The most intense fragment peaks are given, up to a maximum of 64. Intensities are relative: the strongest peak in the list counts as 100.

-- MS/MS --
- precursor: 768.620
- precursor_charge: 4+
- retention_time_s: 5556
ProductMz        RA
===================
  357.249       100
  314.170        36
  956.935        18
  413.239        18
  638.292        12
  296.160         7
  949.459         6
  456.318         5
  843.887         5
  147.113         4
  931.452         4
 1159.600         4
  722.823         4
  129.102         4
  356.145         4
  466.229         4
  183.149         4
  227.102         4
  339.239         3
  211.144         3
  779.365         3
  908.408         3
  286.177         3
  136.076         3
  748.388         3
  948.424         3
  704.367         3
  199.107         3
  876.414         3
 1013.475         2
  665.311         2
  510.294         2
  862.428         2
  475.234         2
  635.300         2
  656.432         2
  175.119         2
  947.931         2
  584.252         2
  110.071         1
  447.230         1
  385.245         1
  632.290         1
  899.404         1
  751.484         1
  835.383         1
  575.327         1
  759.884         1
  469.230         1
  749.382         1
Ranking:
  KLDDYLNSPLPEEIDTNTHGDEKGSQR - confident, 99%
Modified residues: none
Formula: C129H203N37O50
Theoretical neutral mass: 3070.4480 Da
Cleavages seen: 16 of 26
Protein match: Chloride intracellular channel protein 5 (Clic5, Q8BXK9)
Protein positions: 147-173
Taxon: Mus musculus
Measured neutral mass: 3070.451 Da
Fragment matches:
* 175.119 = y1
* 447.230 = y4
* 575.327 = y5
* 704.367 = y6
* 876.414 = y8
* 1013.475 = y9
* 665.311 = y12 2+
* 722.823 = y13 2+
* 779.365 = y14 2+
* 843.887 = y15 2+
* 908.408 = y16 2+
* 956.935 = y17 2+
* 638.292 = y17 3+
* 635.300 = b5
* 748.388 = b6
* 862.428 = b7
* 949.459 = b8
* 475.234 = b8 2+
* 1159.600 = b10
* 899.404 = y16-H2O 2+
* 947.931 = y17-H2O 2+
* 948.424 = y17-NH3 2+
* 931.452 = b8-H2O
* 466.229 = b8-H2O 2+
* 356.145 = internal PEE
* 469.230 = internal LPEE
* 584.252 = internal PEEID
* 110.071 = Imm-H
* 136.076 = Imm-Y

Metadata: The sample was prepared from Mus musculus. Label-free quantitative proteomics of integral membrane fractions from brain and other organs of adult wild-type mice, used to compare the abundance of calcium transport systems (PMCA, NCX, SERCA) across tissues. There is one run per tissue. Digestion enzyme: trypsin.